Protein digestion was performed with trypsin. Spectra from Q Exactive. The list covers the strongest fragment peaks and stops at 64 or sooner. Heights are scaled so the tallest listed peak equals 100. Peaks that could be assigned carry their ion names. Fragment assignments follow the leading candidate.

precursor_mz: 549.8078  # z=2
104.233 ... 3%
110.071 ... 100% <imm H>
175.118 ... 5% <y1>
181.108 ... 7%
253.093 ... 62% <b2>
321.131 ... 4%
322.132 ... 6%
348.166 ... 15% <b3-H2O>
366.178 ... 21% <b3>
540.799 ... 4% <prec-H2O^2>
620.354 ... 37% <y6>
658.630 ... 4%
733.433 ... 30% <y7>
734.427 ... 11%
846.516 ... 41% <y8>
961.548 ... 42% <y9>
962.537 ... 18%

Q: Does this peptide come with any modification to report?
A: Negative.

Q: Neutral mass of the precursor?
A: 1097.601 Da, where the mass equals 2 times (m/z − 1.00728).

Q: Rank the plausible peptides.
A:
* HDLLGFLAGR (99%)

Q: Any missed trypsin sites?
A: None present.